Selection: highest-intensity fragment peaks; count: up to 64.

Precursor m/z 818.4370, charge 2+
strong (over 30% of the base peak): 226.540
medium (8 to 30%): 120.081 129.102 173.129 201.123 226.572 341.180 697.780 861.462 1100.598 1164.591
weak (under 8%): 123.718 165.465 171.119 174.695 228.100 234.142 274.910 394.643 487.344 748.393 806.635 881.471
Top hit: SLSALGM[Oxidation]VINALTDSK
P(correct): 0.90
Formula: C69H122N18O25S; Monoisotopic mass: 1634.8549 Da; Intensity explained: 32%; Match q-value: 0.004; Precursor neutral mass: 1634.859 Da
Matched peaks: y2 +SK = 234.14 | y7 = 748.39 | y8 +I = 861.46 | y11 +GM[Oxidation]V = 1164.59 | b2 +SL = 201.12 | y1-H2O = 129.10 | y11-CH4SO = 1100.60 | b4-H2O = 341.18 | a2 = 173.13

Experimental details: Organism(s): Fomitopsis pinicola. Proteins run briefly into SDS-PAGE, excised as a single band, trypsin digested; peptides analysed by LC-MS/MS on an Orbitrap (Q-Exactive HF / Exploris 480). Protein cleavage by trypsin. Measurements were performed with Orbitrap Exploris 480 as the instrument.